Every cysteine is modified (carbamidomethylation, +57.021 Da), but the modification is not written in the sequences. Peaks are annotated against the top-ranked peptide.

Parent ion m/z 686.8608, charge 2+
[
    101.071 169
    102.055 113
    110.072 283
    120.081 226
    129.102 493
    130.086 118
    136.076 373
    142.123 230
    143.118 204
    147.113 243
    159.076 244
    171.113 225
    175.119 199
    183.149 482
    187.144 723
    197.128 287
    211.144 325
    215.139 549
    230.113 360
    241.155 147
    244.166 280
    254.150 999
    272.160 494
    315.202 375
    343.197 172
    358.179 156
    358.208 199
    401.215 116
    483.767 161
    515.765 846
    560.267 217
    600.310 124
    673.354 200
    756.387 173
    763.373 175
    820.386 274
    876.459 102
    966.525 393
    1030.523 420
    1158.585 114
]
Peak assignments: 147.113 [y1 +K]; 244.166 [y2 +P]; 358.208 [y3 +N]; 560.267 [y5 +SD]; 673.354 [y6 +L]; 820.386 [y7 +M[Oxidation]]; 1030.523 [y9 +PI]; 515.765 [y9(2+)]; 1158.585 [y11 +GA]; 215.139 [b2 +IT]; 272.160 [b3 +G]; 343.197 [b4 +A]; 129.102 [y1-H2O]; 130.086 [y1-NH3]; 756.387 [y7-CH4SO]; 966.525 [y9-CH4SO]; 483.767 [y9-CH4SO(2+)]; 197.128 [b2-H2O]; 254.150 [b3-H2O]; 187.144 [a2]; 315.202 [a4]; 159.076 [int. TG]; 183.149 [int. PI-CO]; 211.144 [int. PI]; 230.113 [int. TGA]; 358.179 [int. PIM[Oxidation]]
Interpretation: ITGAPIM[Oxidation]LSDNPK (prob. 99%)
Formula: C59H101N15O20S | Theoretical neutral mass: 1371.7068 Da | Error: +0.2 ppm | Share of listed intensity explained: 78% | Backbone bonds with an ion: 9 of 12 | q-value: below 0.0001 | Taxon: Aliivibrio salmonicida

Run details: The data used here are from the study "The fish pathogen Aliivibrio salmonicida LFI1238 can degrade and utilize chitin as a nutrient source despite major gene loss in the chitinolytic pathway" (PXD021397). Organism: Aliivibrio salmonicida LFI1238. Sample conditions: strain: LFI1238; medium: minimal medium with 1% beta-chitin as sole carbon source; time: mid-exponential phase. The proteins underwent trypsin digestion. For these measurements the instrument was Q Exactive and fragmentation was done by HCD.